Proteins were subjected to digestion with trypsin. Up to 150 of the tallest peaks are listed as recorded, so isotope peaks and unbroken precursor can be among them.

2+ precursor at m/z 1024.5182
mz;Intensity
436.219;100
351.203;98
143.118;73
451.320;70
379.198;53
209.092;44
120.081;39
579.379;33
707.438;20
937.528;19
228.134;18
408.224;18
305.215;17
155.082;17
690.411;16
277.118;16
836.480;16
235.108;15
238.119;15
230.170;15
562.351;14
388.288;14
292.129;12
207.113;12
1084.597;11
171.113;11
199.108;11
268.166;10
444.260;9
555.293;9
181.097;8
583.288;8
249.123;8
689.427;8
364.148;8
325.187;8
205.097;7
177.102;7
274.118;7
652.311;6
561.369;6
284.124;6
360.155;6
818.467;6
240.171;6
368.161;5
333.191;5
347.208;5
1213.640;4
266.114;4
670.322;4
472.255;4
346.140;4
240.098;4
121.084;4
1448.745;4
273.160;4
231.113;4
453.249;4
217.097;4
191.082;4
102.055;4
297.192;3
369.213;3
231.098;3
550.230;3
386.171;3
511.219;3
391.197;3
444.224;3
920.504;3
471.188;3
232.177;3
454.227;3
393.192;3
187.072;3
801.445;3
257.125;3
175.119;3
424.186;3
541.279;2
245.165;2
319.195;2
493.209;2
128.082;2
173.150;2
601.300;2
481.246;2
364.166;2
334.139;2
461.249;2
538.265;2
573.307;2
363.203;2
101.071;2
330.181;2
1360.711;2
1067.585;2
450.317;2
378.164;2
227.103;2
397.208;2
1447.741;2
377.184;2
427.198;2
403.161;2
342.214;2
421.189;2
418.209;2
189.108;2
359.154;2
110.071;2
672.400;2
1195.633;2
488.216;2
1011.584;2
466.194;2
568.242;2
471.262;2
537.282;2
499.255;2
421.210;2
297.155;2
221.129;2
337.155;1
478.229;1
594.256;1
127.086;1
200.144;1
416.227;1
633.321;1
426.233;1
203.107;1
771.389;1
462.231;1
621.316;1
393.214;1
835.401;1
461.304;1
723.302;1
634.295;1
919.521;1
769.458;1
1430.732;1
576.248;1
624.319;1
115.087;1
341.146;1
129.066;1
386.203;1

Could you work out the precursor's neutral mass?
The m/z less the proton mass (1.00728), all multiplied by 2, is 2047.022 Da.

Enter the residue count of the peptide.
Its length is 15 residues.

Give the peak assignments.
y1 (451.320) | y2 (579.379) | y3 (707.438) | y4 (836.480) | y5 (937.528) | y6 (1084.597) | y7 (1213.640) | y8 (1360.711) | y9 (1447.741) | b2 (227.103) | b3 (284.124) | b4 (397.208) | b5 (454.227) | b6 (601.300) | b8 (835.401) | y2-H2O (561.369) | y2-NH3 (562.351) | y3-H2O (689.427) | y3-NH3 (690.411) | y4-H2O (818.467) | y5-H2O (919.521) | y5-NH3 (920.504) | y7-H2O (1195.633) | b2-H2O (209.092) | b3-H2O (266.114) | b4-H2O (379.198) | b5-H2O (436.219) | b6-H2O (583.288) | b7-H2O (670.322) | a1 (102.055) | a2 (199.108) | a4 (369.213) | a5 (426.233) | a6 (573.307) | PG-CO internal (127.086) | GL-CO internal (143.118) | PG internal (155.082) | GL internal (171.113) | GF-CO internal (177.102) | GF internal (205.097) | FS-CO internal (207.113) | FS-H2O internal (217.097) | FT-CO internal (221.129) | GLG internal (228.134) | TE internal (231.098) | FT-H2O internal (231.113) | FS internal (235.108) | FT internal (249.123) | QQ internal (257.125) | PGL internal (268.166) | GFS-H2O internal (274.118) | FE internal (277.118) | GFS internal (292.129) | PGLG internal (325.187) | TEQ-H2O internal (341.146) | SFE-H2O internal (346.140) | TEQ internal (359.154) | EFT-H2O internal (360.155) | SFE internal (364.148) | EFT internal (378.164) | FEF internal (424.186) | PGLGF internal (472.255) | FSFE internal (511.219) | imm. Q (101.071) | imm. F (120.081) | cleaved tag (305.215) | imm. F iso1 (121.084)

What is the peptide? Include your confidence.
EPGLGFSFEFTEQQK[TMTpro] (confidence 0.99)

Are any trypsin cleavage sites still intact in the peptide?
Missed sites: 0.

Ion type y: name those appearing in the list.
y1, y2, y3, y4, y5, y6, y7, y8 and y9.

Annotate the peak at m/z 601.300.
Assignment for m/z 601.300: b6, i.e. the first 6 residues (EPGLGF), charge 1+.

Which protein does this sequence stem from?
Medium-chain specific acyl-CoA dehydrogenase, mitochondrial (ACADM, P11310), residues 32 to 46.